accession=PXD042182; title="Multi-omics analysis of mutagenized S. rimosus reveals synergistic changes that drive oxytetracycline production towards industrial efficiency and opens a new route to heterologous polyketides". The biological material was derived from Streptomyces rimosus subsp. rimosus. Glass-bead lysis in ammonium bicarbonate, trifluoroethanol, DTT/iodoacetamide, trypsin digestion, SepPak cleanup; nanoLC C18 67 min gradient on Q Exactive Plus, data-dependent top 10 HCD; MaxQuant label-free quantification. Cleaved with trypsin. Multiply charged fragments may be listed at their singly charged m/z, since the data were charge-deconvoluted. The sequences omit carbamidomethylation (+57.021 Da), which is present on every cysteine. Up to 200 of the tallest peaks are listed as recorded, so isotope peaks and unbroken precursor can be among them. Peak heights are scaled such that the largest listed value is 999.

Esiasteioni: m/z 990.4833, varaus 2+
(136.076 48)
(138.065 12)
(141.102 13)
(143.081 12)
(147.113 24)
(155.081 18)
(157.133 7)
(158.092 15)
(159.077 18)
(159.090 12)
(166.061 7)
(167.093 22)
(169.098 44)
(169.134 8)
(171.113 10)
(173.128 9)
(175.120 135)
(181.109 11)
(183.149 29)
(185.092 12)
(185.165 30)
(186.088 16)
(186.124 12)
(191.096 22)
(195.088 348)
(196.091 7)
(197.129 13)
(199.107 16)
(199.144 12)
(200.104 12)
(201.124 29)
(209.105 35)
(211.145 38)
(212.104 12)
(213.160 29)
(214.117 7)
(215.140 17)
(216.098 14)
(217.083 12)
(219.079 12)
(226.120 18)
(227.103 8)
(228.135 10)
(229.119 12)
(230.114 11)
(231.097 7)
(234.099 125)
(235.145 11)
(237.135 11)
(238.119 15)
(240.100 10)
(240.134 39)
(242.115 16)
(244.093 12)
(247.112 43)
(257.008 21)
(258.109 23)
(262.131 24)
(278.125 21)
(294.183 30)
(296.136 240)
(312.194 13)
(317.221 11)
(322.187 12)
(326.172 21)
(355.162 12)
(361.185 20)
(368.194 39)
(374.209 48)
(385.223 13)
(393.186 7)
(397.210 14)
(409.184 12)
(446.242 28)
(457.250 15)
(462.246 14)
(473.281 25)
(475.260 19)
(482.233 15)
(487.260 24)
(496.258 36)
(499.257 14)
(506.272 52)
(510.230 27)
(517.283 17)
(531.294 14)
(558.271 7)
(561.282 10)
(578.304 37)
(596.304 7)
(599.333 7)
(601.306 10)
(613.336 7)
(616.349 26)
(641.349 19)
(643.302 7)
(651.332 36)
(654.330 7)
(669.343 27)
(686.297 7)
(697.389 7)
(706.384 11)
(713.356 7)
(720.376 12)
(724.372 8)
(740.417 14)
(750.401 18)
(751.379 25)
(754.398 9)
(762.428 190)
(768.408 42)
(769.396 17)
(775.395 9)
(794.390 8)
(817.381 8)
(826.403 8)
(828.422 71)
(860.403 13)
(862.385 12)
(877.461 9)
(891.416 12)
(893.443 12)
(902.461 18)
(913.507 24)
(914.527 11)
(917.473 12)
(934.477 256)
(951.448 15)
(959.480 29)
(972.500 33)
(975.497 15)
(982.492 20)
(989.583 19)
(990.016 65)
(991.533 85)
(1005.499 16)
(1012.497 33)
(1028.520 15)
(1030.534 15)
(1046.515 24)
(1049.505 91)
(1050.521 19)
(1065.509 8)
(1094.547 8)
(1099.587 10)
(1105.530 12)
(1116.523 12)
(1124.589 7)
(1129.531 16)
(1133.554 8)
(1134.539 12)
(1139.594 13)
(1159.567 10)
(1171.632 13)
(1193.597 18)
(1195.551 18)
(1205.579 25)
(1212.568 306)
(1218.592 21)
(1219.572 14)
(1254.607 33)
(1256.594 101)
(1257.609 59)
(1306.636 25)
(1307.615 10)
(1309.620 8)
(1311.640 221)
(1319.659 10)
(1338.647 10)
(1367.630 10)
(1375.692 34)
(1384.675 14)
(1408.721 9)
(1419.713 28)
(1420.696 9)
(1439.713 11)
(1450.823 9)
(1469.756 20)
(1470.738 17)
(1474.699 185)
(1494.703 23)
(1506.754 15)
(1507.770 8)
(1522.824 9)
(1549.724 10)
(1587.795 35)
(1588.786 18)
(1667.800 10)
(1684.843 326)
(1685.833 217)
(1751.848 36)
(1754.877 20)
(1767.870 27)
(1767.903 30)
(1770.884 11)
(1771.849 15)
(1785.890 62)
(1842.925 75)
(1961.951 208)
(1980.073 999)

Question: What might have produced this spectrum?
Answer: {"HGTPLYVYDGDALAANFR": "99%"}

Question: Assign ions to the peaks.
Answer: imm. Y 136.076; internal AA 143.081; y1-NH3 158.092; internal GT 159.077; a2 167.093; internal TP-CO 171.113; y1 175.120; internal PL-CO 183.149; internal AN 186.088; b2 195.088; b2 iso1 196.091; internal TP 199.107; internal PL 211.145; internal GDA 244.093; b3-H2O 278.125; internal TPL-H2O 294.183; b3 296.136; internal TPL 312.194; y2 322.187; internal PLY 374.209; b4 393.186; internal PLYV 473.281; internal TPLY 475.260; b5 506.272; y5-NH3 561.282; y5 578.304; b6-H2O 651.332; b6 669.343; b7-H2O 750.401; y7 762.428; b7 768.408; y14++ 794.390; y8 877.461; y16++ 893.443; y9 934.477; y10 1049.505; y11-NH3 1195.551; y11 1212.568; y12 1311.640; y13 1474.699; y14 1587.795; y14 iso1 1588.786; y15-NH3 1667.800; y15 1684.843; y15 iso1 1685.833; y16-H2O 1767.870; y16 1785.890; y17 1842.925

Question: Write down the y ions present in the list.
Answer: y1, y2, y5, y7, y8, y9, y10, y11, y12, y13, y14, y15, y16 and y17.

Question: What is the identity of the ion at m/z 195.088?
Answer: m/z 195.088 represents b2, namely the first 2 residues (HG), charge 1+.

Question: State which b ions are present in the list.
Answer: b2, b3, b4, b5, b6 and b7.